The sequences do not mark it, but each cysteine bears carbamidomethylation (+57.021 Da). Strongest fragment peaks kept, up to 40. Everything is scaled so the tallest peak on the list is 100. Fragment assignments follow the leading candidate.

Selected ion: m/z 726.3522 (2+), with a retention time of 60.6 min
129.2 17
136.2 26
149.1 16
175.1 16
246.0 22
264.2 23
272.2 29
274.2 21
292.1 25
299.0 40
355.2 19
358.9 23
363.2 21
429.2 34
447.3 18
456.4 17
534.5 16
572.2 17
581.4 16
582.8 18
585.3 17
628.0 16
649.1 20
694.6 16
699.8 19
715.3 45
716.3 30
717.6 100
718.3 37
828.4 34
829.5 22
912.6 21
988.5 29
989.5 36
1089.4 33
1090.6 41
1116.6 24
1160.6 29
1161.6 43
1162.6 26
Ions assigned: y1 +R (175.1) | y2 +P (272.2) | y6 (715.3) | y7 +L (828.4) | y8 +C (988.5) | y9 +T (1089.4) | y10 +A (1160.6) | b2 +QY (292.1) | b3 +A (363.2) | b2-H2O (274.2) | b4-NH3 (447.3) | a2 (264.2) | precursor-H2O^2 (717.6) | precursor-NH3^2 (718.3) | imm(Y) (136.2) | y7 13C (829.5)
Proposed peptide: QYATCLSENLPR
Probability correct: 99%
Mods: only the fixed ones; Elemental formula: C61H98N18O21S; Calculated monoisotopic mass: 1450.6875 Da; Error: +1.6 ppm; Bond coverage: 7 of 11; Residues the ladder does not order: Q1-Y2, S7-L10

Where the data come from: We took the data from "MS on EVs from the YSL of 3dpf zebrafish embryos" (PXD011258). The sample analysed here came from Danio rerio. Conditions of this sample: material: extracellular vesicles. The enzyme used for digestion was trypsin. Instrument: LTQ Orbitrap (fragmentation by HCD). Expect fragment mass errors of up to 0.5 m/z.